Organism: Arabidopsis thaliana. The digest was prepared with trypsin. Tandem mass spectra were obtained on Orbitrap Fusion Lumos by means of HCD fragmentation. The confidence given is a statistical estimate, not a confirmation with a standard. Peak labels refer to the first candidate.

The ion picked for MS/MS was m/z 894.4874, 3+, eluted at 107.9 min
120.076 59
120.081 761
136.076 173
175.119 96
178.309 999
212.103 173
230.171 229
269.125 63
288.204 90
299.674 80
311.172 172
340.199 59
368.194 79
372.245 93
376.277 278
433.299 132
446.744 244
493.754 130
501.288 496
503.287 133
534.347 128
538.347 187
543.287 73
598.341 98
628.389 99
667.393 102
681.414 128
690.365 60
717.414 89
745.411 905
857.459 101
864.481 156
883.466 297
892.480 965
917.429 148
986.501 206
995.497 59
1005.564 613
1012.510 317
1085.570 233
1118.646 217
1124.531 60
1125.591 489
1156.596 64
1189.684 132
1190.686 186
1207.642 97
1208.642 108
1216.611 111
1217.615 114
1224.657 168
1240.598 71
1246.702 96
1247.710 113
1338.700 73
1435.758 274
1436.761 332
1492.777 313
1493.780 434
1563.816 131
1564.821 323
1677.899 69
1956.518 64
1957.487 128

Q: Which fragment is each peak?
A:
y1	175.119
y2	288.204
y4	538.347
y5	667.393
y7	883.466
y8	1012.510
y9	1125.591
y10	1224.657
y11	1338.700
y12	1435.758
y13	1492.777
y14	1563.816
b2	372.245
b3	501.288
b4	598.341
b5	745.411
b6	892.480
b7	1005.564
b8	1118.646
b9	1189.684
b10	1246.702
y10-NH3	1207.642
a5	717.414
a6	864.481
PN internal	212.103
GPN internal	269.125
PNV internal	311.172
GPNV internal	368.194
Imm-F	120.081
tag ion	230.171
b9 iso1	1190.686
y10-NH3 iso1	1208.642
b10 iso1	1247.710
y12 iso1	1436.761
y13 iso1	1493.780

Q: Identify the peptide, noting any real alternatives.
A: (+229.16)-AAEPFFLLAGPNVIESEEHILR
Conf.: secure, 99%

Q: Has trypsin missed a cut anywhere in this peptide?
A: None present.

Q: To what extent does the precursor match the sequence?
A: The m/z calculates to 894.4882, so the error is -0.9 ppm.

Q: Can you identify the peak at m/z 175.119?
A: Assignment for m/z 175.119: y1, i.e. the last residue (R), charge 1+.

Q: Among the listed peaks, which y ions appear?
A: y1, y2, y4, y5, y7, y8, y9, y10, y11, y12, y13 and y14.